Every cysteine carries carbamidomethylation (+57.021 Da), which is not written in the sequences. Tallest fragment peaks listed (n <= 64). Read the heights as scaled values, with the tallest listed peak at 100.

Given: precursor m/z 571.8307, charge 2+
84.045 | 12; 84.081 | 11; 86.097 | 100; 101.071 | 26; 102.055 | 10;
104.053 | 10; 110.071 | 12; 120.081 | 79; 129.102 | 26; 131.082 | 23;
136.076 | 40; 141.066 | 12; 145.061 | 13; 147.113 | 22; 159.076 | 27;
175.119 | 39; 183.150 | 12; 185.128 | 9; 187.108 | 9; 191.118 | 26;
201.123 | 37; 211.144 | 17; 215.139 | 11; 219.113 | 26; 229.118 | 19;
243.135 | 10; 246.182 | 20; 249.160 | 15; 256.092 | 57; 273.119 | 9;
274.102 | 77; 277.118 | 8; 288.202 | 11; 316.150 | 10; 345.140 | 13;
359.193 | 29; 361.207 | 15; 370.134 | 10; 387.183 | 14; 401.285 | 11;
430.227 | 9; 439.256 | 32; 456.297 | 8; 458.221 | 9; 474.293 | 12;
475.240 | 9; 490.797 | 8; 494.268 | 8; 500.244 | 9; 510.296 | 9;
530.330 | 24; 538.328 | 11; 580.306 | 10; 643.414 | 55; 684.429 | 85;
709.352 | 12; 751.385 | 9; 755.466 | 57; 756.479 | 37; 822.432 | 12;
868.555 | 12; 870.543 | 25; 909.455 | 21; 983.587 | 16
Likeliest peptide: SGQNILEIIR
Confidence in the match: very high, 98%
Formula: C49H87N15O16 | Calculated mass: 1141.6455 Da | Mass error: +1.2 ppm | Backbone bonds with an ion: 7 of 9 | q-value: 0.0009 | Protein: POTRA domain-containing protein (PSYICH_LOCUS14960, A0A9P0DDY3) | Residues: 408-417 | Organism: Psylliodes chrysocephalus | Neutral mass: 1141.647 Da
Peaks accounted for:
mz,ion
84.045,E-H2O immonium
86.097,L/I immonium
101.071,Q immonium
102.055,E immonium
145.061,b2
175.119,y1
256.092,b3-NH3
273.119,b3
288.202,y2
370.134,b4-NH3
401.285,y3
490.797,y8-H2O++
500.244,b5
530.330,y4
643.414,y5
870.543,y7
Likely co-fragmented peptide: ASDIAPLLDVK (2+), giving y1 147.113, b2 159.076, y2 246.182, b3 274.102, y3 361.207, b5 458.221, y4 474.293, y6 684.429, y7 755.466, y8 868.555

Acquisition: The sample under study is from Psylliodes chrysocephalus. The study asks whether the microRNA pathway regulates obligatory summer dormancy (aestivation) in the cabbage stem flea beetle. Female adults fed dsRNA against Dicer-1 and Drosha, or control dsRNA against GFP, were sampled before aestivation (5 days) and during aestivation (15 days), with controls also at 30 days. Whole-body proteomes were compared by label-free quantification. Peptides were produced with trypsin as the protease. Peptides were fragmented with HCD and the spectra were recorded on Q Exactive.